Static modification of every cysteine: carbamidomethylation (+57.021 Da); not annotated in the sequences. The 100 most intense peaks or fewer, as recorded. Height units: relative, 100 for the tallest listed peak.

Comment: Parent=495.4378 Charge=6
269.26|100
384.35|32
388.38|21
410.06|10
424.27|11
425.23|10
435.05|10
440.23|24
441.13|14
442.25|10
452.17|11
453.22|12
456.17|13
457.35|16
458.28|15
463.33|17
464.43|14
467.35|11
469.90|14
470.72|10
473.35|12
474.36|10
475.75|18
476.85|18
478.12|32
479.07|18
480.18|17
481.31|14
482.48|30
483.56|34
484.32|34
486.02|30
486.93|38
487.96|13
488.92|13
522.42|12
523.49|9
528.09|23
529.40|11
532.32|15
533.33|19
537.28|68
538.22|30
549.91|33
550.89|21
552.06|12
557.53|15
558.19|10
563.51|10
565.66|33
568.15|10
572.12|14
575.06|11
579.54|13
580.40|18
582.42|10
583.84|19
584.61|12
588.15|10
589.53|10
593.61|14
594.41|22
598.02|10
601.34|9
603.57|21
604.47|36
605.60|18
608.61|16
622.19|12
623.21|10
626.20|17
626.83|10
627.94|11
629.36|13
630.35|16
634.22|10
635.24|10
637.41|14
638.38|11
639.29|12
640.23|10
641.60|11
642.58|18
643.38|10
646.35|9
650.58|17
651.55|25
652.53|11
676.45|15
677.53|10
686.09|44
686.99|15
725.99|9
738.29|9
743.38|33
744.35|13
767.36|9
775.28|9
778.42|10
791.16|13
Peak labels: [(440.23, "y4"), (537.28, "y5 +P"), (767.36, "b9"), (384.35, "b9 2+"), (650.58, "b15 2+"), (686.09, "b16 2+ +A"), (269.26, "a3 or y5 2+")]
Suggested sequence: KPAAGLSAAPVPPAAAPLLDFSSDSVPPAPR, high, 90%
Chemical formula: C135H215N35O40 | Error: -1.1 ppm | Bonds covered: 5 of 30 | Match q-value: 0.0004 | Protein: Reticulon-4 (Rtn4, Q99P72) | Location: 59-89 | Measured neutral mass: 2966.583 Da | Residues whose order the peaks leave open: K1-A9, P10-A15, P17-V26, P28-R31

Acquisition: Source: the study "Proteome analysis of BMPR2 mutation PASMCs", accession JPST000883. The origin of the sample is Mus musculus. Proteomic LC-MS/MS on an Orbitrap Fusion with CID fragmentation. Conditions of this sample: material: pulmonary artery smooth muscle cells; treatment: hypoxia. The proteins had been digested by trypsin. Instrument | Orbitrap Fusion ETD. Fragment masses are of low resolution, good to about 0.5 m/z.